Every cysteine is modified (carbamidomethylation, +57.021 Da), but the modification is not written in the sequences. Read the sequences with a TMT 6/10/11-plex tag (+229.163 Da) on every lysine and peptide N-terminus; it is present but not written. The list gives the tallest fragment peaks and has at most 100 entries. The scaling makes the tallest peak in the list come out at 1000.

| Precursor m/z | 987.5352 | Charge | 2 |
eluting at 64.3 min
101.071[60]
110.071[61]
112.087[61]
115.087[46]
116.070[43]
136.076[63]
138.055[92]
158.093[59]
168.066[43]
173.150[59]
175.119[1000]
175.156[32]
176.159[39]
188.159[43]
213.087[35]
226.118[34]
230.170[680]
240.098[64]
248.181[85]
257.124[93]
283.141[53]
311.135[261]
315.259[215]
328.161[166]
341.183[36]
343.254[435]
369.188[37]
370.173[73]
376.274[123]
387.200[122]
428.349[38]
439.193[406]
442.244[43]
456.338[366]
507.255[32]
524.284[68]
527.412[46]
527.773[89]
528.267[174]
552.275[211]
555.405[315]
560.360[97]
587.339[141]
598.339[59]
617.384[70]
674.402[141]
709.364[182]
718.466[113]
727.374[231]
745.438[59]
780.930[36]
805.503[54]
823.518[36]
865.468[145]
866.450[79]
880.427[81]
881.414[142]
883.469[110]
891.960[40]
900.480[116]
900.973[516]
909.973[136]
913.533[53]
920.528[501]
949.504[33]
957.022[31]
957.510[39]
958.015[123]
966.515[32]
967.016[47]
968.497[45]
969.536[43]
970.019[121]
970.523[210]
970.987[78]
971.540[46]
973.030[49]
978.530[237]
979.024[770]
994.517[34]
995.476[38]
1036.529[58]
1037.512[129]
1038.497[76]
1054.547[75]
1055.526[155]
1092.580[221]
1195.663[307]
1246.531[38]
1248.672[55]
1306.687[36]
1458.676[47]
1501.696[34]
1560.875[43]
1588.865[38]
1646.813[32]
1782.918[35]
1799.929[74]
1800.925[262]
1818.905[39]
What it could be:
1. LLVYSDGNRPSGVPDR (prob. 0.99)
Mass error: +1.3 ppm | Share of listed intensity explained: 52% | Order not shown by the fragments: G7-N8, P10-V13, P14-D15
Annotated peaks: 175.119 (y1) | 979.024 (prec-NH3^2) | 230.170 (cleaved tag) | 920.528 (b6) | 343.254 (b1) | 456.338 (b2) | 555.405 (b3) | 978.530 (prec-H2O^2) | 727.374 (y7) | 315.259 (a1) | 709.364 (y7-H2O) | 865.468 (y8-H2O) | 1037.512 (y10-NH3) | 387.200 (y3) | 900.480 (b15^2) | 718.466 (b4) | 883.469 (y8) | 527.773 (y10^2) | 866.450 (y8-NH3) | 1054.547 (y10) | 1799.929 (b15) | 370.173 (y3-NH3) | 136.076 (Y immonium) | 112.087 (R-NH3 immonium) | 158.093 (y1-NH3) | 1036.529 (y10-H2O) | 805.503 (b5) | 527.412 (a3) | 442.244 (y8^2) | 891.960 (b15-NH3^2) | 428.349 (a2) | 369.188 (y3-H2O) | 341.183 (internal PSGV) | 213.087 (internal PD) | 1782.918 (b15-NH3) | 1501.696 (y14-NH3)

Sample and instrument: The sample under study is from Canis lupus. Sample details: material: serum. Proteins were subjected to digestion with trypsin. The experiment used Q Exactive as its mass spectrometer.